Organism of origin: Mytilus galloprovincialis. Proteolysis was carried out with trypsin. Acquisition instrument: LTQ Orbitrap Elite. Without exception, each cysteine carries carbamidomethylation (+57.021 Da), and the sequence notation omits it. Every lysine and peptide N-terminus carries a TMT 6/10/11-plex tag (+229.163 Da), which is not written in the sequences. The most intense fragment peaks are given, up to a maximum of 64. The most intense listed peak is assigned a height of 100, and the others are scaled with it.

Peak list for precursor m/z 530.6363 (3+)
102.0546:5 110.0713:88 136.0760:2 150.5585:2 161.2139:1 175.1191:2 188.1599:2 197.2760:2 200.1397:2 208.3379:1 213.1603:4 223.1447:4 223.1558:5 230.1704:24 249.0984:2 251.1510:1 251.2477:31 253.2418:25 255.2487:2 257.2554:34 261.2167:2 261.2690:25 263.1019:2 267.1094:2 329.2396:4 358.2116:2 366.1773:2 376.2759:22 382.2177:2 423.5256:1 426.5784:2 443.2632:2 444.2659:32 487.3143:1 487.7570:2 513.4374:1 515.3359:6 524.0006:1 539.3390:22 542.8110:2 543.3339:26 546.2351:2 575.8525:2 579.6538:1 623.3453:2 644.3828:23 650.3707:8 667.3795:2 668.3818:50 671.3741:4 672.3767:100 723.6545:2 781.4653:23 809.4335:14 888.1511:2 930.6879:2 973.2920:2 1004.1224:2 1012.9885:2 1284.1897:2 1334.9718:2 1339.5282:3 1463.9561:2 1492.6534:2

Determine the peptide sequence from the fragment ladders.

The precursor's neutral mass is 1588.887 Da, given m/z 530.6363 and charge 3+.

y series, reading in from the C-terminus, initial value water plus a proton (19.018):
y1 376.2759: +357.2581 = K(+229.16)
y2 539.3390: +163.0631 = Y
y3 668.3818: +129.0428 = E
y4 781.4653: +113.0835 = L/I
Between the last y ion and the whole peptide (MH+): 808.43 = a gap (residues unknown)

Beginning at a proton (1.007), read the b ions from the N-terminus:
b1 329.2396: +328.2323 = V with the terminal +229.16
b2 444.2659: +115.0263 = D
b3 543.3339: +99.0680 = V
b4 672.3767: +129.0428 = E
b5 809.4335: +137.0568 = H

The match is the peptide VDVEHIEYK. Its calculated mass is 1588.887 Da. The ladders do not distinguish L from I.

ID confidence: firm, 99%
What each peak is: y1 = 376.2759 | y2 = 539.3390 | y3 = 668.3818 | y4 = 781.4653 | b1 = 329.2396 | b2 = 444.2659 | b3 = 543.3339 | b4 = 672.3767 | b5 = 809.4335 | y3-H2O = 650.3707 | a3 = 515.3359 | a4 = 644.3828 | internal HI-CO = 223.1558 | internal EH-H2O = 249.0984 | internal HI = 251.1510 | internal EH = 267.1094 | internal VEH = 366.1773 | immonium E = 102.0546 | immonium H = 110.0713 | immonium Y = 136.0760 | whole tag = 230.1704